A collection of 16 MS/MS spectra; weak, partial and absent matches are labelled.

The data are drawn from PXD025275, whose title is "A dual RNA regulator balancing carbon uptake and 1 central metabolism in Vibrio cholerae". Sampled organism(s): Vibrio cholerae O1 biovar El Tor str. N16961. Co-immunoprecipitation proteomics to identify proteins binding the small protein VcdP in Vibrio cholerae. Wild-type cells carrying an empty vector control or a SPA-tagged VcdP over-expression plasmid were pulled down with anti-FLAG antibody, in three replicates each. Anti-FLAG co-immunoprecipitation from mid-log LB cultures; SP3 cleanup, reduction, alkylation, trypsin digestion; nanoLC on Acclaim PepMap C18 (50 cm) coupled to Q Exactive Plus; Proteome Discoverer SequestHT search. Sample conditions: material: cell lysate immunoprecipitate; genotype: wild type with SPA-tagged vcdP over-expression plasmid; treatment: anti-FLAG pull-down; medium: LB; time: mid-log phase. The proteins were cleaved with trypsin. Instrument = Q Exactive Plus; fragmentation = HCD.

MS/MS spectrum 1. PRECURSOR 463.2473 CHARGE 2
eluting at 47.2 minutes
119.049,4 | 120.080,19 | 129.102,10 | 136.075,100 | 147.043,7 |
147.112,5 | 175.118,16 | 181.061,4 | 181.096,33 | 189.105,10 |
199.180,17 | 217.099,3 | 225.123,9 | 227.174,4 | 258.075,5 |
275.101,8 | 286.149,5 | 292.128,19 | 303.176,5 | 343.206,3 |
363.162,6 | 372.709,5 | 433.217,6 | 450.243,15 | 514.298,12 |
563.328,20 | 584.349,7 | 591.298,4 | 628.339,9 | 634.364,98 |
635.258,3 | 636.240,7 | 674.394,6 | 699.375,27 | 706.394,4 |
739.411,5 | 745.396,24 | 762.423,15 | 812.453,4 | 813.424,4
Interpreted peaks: y1 = 175.118, y2 = 303.176, y3 = 450.243, y4 = 563.328, y5 = 634.364, y6 = 762.423, b2 = 292.128, b3 = 363.162, y2-NH3 = 286.149, y3-NH3 = 433.217, y6-NH3 = 745.396, b2-NH3 = 275.101, imm(F) = 120.080, imm(Y) = 136.075
Interpretation: YQALFQR
Confidence: very strong, 99%
Share of listed intensity explained: 63%
Bond coverage: 6 of 6
Source protein: Tryptophan synthase alpha chain (trpA, Q9KST7)
Species: Vibrio cholerae

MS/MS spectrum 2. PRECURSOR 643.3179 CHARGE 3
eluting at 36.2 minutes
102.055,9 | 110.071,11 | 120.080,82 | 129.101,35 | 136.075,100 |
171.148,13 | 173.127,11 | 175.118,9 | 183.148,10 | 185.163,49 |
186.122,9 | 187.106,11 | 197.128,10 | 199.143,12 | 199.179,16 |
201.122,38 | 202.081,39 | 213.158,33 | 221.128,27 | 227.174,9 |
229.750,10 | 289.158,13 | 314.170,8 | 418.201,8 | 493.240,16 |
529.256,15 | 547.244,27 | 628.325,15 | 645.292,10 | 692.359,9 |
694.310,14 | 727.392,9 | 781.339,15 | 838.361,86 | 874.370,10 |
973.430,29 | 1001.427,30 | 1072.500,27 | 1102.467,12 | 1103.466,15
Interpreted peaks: y1 = 175.118, y2 = 289.158, y3 = 418.201, y4 = 547.244, y5 = 694.310, y6 = 781.339, y7 = 838.361, y8 = 1001.427, y9 = 1102.467, b2 = 202.081, b5 = 529.256, b6 = 628.325, b7 = 727.392, int(VV-CO) = 171.148, int(VT-CO) = 173.127, int(VV) = 199.143, int(VT) = 201.122, int(DVV) = 314.170, imm(E) = 102.055, imm(F) = 120.080, imm(Y) = 136.075, y9 iso1 = 1103.466
Interpretation: SNLDVVVVTYGSFEENR
Confidence: very strong, 99%
Share of listed intensity explained: 64%
Bond coverage: 13 of 16
Source protein: Polymerase nucleotidyl transferase domain-containing protein (VC_1210, Q9KSP6)
Species: Vibrio cholerae

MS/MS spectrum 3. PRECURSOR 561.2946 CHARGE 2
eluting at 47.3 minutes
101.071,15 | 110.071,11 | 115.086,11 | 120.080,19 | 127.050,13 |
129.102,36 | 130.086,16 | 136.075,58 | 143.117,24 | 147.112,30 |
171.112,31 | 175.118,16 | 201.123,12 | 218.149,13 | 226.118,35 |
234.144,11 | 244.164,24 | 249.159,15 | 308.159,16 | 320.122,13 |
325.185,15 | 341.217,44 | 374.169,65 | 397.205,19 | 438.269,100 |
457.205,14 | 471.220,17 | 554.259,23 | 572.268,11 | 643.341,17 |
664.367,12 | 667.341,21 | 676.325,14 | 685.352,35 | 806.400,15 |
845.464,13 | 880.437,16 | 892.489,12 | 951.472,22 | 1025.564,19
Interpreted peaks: y1 = 147.112, y6 = 664.367, y7(2+) = 397.205, y8 = 880.437, y9 = 951.472, b2 = 171.112, y1-H2O = 129.102, y1-NH3 = 130.086, a2 = 143.117, imm(F) = 120.080
Interpretation: VAASEGEAFLK
Confidence: very strong, 99%
Share of listed intensity explained: 24%
Bond coverage: 5 of 10
Source protein: Peptidyl-prolyl cis-trans isomerase (VC_2568, Q9KP11)
Species: Vibrio cholerae

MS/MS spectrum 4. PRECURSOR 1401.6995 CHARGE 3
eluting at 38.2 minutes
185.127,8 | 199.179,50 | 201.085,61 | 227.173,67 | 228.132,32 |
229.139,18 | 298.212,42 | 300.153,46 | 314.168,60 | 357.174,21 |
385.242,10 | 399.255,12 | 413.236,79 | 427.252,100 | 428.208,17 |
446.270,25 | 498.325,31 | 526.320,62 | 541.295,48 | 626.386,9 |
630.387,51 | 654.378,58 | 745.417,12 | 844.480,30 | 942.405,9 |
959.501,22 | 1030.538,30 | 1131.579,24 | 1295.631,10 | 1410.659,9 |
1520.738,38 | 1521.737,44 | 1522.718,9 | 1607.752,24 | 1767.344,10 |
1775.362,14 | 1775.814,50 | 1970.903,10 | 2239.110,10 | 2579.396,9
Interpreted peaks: y4 = 446.270, y6 = 630.387, y7 = 745.417, y8 = 844.480, y9 = 959.501, y10 = 1030.538, y11 = 1131.579, y14 = 1520.738, y21 = 2239.110, y33(2+) = 1775.362, b2 = 227.173, b3 = 298.212, b4 = 427.252, b5 = 526.320, b6 = 654.378, a2 = 199.179, a4 = 399.255, a5 = 498.325, a6 = 626.386, int(LA) = 185.127, int(AE) = 201.085, int(VQ) = 228.132, int(AEV) = 300.153, int(LAE) = 314.168, int(EVQ) = 357.174, int(IGTL) = 385.242, int(LAEV) = 413.236, int(AEVQ) = 428.208, y14 iso1 = 1521.737
Interpretation: ILAEVQPDEVYNLGAQSHVAVSFQSPEYTADVDAIGTLR
Confidence: strong, 90%
Share of listed intensity explained: 84%
Bond coverage: 14 of 38
Source protein: GDP-mannose 4,6-dehydratase (gmd, Q06952)
Species: Vibrio cholerae

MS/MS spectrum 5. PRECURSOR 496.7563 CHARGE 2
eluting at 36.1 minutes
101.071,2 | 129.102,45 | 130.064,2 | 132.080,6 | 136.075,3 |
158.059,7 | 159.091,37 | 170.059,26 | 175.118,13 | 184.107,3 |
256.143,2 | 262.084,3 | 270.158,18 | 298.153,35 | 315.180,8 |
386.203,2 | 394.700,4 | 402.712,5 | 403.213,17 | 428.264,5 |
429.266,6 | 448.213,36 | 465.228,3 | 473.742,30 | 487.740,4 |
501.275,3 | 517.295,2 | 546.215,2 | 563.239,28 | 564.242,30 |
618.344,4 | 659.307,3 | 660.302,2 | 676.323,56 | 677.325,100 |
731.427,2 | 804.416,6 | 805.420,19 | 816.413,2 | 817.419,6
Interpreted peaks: y4 = 517.295, y5 = 618.344, y6 = 731.427, b2 = 262.084, y1-H2O = 129.102, y3-H2O = 386.203, imm(Q) = 101.071
Interpretation: M(ox)NLTLEQK
Confidence: strong, 90%
Share of listed intensity explained: 10%
Bond coverage: 3 of 7
Source protein: Co-chaperone protein DjlA (djlA, Q9KUR8)
Species: Vibrio cholerae

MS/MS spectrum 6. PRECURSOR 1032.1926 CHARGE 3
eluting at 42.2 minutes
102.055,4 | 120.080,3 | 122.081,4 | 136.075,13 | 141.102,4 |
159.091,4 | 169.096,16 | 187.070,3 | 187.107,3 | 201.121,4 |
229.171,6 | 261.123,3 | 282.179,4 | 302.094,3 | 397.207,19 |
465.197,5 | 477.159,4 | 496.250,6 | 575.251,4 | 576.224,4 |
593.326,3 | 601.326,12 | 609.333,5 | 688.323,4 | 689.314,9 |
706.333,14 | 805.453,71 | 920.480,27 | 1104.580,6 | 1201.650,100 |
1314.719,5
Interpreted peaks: y4 = 496.250, y5 = 609.333, y7 = 805.453, y8 = 920.480, y11 = 1201.650, y11(2+) = 601.326, b6 = 706.333, b4-NH3 = 477.159, b5-NH3 = 576.224, b6-H2O = 688.323, b6-NH3 = 689.314, int(PA-CO) = 141.102, int(PA) = 169.096, int(GE) = 187.070, int(SL) = 201.121, int(LPA) = 282.179, int(DGE) = 302.094, int(GELP) = 397.207, int(SYDV) = 465.197, int(PAIDPV) = 593.326, imm(E) = 102.055, imm(F) = 120.080, imm(Y) = 136.075
Interpretation: QSYDVIINSTSASLDGELPAIDPVIFSSR
Confidence: strong, 90%
Share of listed intensity explained: 91%
Bond coverage: 6 of 28
Source protein: Shikimate dehydrogenase (NADP(+)) (aroE, Q9KVT3)
Species: Vibrio cholerae

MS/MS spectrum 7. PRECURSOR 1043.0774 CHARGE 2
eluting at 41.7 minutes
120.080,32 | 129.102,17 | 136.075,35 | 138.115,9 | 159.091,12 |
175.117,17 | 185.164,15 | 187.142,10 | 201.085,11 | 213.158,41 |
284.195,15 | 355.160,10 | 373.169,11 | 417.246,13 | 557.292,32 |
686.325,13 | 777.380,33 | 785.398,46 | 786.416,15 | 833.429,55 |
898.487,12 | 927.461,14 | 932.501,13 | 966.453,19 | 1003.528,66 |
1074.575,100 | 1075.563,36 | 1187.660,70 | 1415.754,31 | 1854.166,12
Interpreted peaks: y4 = 417.246, y8 = 833.429, y9 = 932.501, y10 = 1003.528, y11 = 1074.575, y12 = 1187.660, y14 = 1415.754, b2 = 213.158, b3 = 284.195, b6 = 557.292, b8 = 785.398, b9 = 898.487, y1-H2O = 129.102, a2 = 185.164, int(AE) = 201.085, int(SGLD) = 373.169
Interpretation: VLAESGLDIIAAVSLTDAAQK
Confidence: very strong, 99%
Share of listed intensity explained: 67%
Bond coverage: 11 of 20
Source protein: Succinate--CoA ligase [ADP-forming] subunit beta (sucC, Q9KQB5)
Species: Vibrio cholerae

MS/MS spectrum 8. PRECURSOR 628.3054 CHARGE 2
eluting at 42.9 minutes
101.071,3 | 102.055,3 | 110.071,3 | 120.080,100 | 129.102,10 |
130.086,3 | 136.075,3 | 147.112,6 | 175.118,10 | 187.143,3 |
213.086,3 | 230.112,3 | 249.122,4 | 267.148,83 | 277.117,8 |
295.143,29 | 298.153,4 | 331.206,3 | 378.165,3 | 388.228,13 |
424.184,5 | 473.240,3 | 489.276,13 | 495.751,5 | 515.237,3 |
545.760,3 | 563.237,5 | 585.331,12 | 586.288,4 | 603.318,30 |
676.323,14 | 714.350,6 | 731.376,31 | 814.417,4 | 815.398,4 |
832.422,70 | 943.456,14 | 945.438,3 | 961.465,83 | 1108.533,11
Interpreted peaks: y1 = 175.118, y3 = 331.206, y4 = 388.228, y5 = 489.276, y6 = 603.318, y7 = 731.376, y8 = 832.422, y9 = 961.465, y10 = 1108.533, b2 = 295.143, b3 = 424.184, y6-NH3 = 586.288, y7-NH3 = 714.350, y8-H2O = 814.417, y8-NH3 = 815.398, y9-H2O = 943.456, y10-H2O(2+) = 545.760, a2 = 267.148, int(TQ) = 230.112, int(FE-CO) = 249.122, int(FE) = 277.117, int(FET) = 378.165, imm(Q) = 101.071, imm(E) = 102.055, imm(F) = 120.080
Interpretation: FFETQNTGGVR
Confidence: very strong, 99%
Share of listed intensity explained: 87%
Bond coverage: 9 of 10
Source protein: Uncharacterized protein (VC_1767, Q9KR76)
Species: Vibrio cholerae

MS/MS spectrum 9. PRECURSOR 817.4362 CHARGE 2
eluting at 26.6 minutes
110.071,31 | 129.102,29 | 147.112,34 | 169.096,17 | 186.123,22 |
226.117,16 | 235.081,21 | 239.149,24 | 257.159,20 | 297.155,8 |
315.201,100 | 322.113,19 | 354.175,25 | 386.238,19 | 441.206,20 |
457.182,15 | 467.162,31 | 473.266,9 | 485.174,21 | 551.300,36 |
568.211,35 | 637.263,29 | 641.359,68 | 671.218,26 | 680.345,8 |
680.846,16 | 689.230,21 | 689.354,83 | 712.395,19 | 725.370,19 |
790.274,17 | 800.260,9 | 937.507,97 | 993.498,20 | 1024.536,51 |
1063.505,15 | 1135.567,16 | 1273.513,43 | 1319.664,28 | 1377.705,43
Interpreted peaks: y1 = 147.112, y3 = 315.201, y4 = 386.238, y5 = 473.266, y7 = 641.359, y8 = 712.395, y10 = 937.507, y11 = 1024.536, y15 = 1377.705, y15(2+) = 689.354, b2 = 186.123, b3 = 257.159, b11 = 993.498, b15 = 1319.664, y1-H2O = 129.102, y12-NH3 = 1135.567, y15-NH3(2+) = 680.846, b2-NH3 = 169.096, b3-H2O = 239.149, int(PQ) = 226.117, int(PQA) = 297.155, int(PGAQ) = 354.175, int(QSPQ) = 441.206
Interpretation: GKAPGAQSPQAPASAPAK
Confidence: very strong, 99%
Share of listed intensity explained: 66%
Bond coverage: 10 of 17
Source protein: Chemotaxis protein CheA (VC_2063, Q9KQD7)
Species: Vibrio cholerae

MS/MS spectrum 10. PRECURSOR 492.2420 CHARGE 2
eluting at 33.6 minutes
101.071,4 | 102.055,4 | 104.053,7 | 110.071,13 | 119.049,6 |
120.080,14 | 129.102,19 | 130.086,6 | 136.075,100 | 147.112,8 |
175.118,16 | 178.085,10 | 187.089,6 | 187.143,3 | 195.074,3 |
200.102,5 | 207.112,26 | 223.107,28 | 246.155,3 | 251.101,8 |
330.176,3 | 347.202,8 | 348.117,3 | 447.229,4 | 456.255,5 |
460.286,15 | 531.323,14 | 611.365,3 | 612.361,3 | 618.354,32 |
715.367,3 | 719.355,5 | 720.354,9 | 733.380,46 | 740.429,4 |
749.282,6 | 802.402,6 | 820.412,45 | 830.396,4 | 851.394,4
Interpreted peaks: y1 = 175.118, y2 = 246.155, y3 = 347.202, y4 = 460.286, y5 = 531.323, y6 = 618.354, y7 = 733.380, y8 = 820.412, b2 = 251.101, y3-NH3 = 330.176, y7-H2O = 715.367, y8-H2O = 802.402, b3-H2O = 348.117, a2 = 223.107, imm(Y) = 136.075
Interpretation: YSDSALTAR
Confidence: very strong, 99%
Share of listed intensity explained: 65%
Bond coverage: 8 of 8
Source protein: Heme transport protein HutA (VC_A0576, Q9KM13)
Species: Vibrio cholerae

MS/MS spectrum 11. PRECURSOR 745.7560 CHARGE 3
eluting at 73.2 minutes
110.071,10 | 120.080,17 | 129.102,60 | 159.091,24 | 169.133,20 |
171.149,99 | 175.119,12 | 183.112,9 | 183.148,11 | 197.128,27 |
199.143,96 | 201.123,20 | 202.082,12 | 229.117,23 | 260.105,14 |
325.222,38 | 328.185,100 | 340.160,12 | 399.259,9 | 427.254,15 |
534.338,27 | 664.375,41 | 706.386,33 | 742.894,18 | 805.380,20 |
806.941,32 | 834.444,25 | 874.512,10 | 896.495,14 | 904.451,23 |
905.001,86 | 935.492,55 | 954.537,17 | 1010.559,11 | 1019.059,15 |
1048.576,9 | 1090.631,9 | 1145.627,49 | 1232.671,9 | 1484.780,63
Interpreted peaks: y1 = 175.119, y4 = 534.338, y6 = 706.386, y7 = 834.444, y8 = 935.492, y9 = 1048.576, y10 = 1145.627, y13 = 1484.780, y13(2+) = 742.894, y14(2+) = 806.941, y16(2+) = 905.001, y17(2+) = 954.537, y18(2+) = 1019.059, b2 = 199.143, b3 = 328.185, b4 = 427.254, b10 = 1090.631, y16-NH3(2+) = 896.495, a2 = 171.149, a4 = 399.259, int(VP-CO) = 169.133, int(VP) = 197.128, int(VE-CO) = 201.123, int(VE) = 229.117, int(PVK) = 325.222, int(PNQ) = 340.160, int(PVKPNQ) = 664.375, imm(F) = 120.080
Interpretation: VVEVPVKPNQPLTQGDVLFR
Confidence: very strong, 99%
Share of listed intensity explained: 82%
Bond coverage: 12 of 19
Source protein: Multidrug resistance protein MdtA-like barrel-sandwich hybrid domain-containing protein (VC_A0047, Q9KNB8)
Species: Vibrio cholerae

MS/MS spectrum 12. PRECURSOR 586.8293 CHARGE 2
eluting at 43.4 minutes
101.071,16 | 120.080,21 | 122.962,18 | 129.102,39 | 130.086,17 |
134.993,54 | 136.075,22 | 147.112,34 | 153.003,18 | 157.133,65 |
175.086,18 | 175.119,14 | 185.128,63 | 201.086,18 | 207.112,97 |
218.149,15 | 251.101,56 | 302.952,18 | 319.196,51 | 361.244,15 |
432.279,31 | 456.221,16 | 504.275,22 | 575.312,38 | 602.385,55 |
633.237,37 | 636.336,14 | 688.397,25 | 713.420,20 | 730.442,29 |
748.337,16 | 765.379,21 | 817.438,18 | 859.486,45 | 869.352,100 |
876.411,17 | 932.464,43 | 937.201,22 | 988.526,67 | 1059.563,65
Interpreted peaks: y1 = 147.112, y2 = 218.149, y3 = 319.196, y4 = 432.279, y6 = 602.385, y7 = 730.442, y8 = 859.486, y9 = 988.526, y10 = 1059.563, b2 = 185.128, y1-H2O = 129.102, y1-NH3 = 130.086, y7-NH3 = 713.420, a2 = 157.133, int(AE) = 201.086, imm(Q) = 101.071
Interpretation: IAEEQGLITAK
Confidence: very strong, 99%
Share of listed intensity explained: 46%
Bond coverage: 9 of 10
Source protein: tRNA-specific 2-thiouridylase MnmA (mnmA, Q9KSX8)
Species: Vibrio cholerae

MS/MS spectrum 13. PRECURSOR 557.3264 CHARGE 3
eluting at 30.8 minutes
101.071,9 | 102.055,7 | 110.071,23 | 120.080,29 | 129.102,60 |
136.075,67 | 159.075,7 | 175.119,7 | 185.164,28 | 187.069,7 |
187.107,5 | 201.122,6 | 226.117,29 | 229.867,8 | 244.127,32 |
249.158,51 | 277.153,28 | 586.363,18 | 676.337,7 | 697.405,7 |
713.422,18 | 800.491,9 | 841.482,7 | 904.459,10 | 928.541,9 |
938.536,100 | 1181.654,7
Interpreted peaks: y1 = 175.119, y6 = 713.422, y8 = 841.482, y9 = 938.536, y11 = 1181.654, y13(2+) = 697.405, b2 = 277.153, a2 = 249.158, int(SI) = 201.122, int(PQ) = 226.117, int(DK) = 244.127, imm(Q) = 101.071, imm(Y) = 136.075
Interpretation: IYLVDKPGAPQSIIR
Confidence: strong, 90%
Share of listed intensity explained: 62%
Bond coverage: 6 of 14
Source protein: Protease, insulinase family/protease, insulinase family (VC_0554, Q9KUG7)
Species: Vibrio cholerae

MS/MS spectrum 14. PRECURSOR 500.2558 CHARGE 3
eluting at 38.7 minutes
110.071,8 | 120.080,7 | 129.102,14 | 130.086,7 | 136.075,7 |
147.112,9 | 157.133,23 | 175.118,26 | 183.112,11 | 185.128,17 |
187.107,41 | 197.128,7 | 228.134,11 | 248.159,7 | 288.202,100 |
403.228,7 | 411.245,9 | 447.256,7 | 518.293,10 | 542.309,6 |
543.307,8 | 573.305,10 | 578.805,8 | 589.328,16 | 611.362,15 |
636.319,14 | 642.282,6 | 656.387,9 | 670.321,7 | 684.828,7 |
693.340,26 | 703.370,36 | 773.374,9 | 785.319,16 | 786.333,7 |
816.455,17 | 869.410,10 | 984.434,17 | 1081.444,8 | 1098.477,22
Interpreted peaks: y1 = 175.118, y2 = 288.202, y3 = 403.228, y7 = 773.374, y10(2+) = 578.805, y11(2+) = 636.319, y12(2+) = 693.340, b2 = 228.134, y12-NH3(2+) = 684.828
Interpretation: LNDNIRPTGDDIR
Confidence: very strong, 99%
Share of listed intensity explained: 35%
Bond coverage: 7 of 12
Source protein: Molybdopterin molybdenumtransferase (VC_A0617, Q9KLX4)
Species: Vibrio cholerae

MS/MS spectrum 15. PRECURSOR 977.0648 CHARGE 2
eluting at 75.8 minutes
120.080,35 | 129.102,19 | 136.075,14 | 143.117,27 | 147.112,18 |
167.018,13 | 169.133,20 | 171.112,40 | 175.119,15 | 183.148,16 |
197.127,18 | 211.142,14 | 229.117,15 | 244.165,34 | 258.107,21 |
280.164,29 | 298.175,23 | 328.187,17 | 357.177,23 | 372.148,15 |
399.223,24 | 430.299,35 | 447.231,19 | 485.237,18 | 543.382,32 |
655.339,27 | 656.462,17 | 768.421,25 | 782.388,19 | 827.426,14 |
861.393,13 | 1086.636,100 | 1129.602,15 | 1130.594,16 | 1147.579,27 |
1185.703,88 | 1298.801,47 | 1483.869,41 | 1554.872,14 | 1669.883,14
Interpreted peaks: y1 = 147.112, y4 = 430.299, y5 = 543.382, y6 = 656.462, y10 = 1086.636, y11 = 1185.703, y14 = 1483.869, b2 = 171.112, b4 = 399.223, b7 = 655.339, b8 = 768.421, y1-H2O = 129.102, a2 = 143.117, int(ID) = 229.117, int(VID) = 328.187, int(IDAG) = 357.177, int(DAGQ) = 372.148
Interpretation: AVIDAGQLVSDDIILGLIK
Confidence: very strong, 99%
Share of listed intensity explained: 55%
Bond coverage: 10 of 18
Source protein: Adenylate kinase (adk, Q9KTB7)
Species: Vibrio cholerae

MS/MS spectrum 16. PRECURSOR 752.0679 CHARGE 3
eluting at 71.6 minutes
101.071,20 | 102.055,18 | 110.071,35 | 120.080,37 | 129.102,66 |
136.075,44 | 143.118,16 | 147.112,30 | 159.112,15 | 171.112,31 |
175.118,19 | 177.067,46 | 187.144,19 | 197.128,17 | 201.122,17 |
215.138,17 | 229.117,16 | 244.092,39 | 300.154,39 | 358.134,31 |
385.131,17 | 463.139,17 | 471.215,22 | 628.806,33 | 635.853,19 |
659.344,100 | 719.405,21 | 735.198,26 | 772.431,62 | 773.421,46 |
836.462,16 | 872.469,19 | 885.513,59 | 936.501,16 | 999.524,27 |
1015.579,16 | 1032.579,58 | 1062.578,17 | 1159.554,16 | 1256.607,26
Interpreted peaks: y1 = 147.112, y14(2+) = 719.405, b2 = 171.112, b3 = 300.154, b6 = 659.344, y1-H2O = 129.102, y2-NH3 = 201.122, a2 = 143.118, imm(Q) = 101.071, imm(E) = 102.055, imm(H) = 110.071
Interpretation: VAEVIM(ox)ASPQTAIHSSIATLAK
Confidence: weak, 60%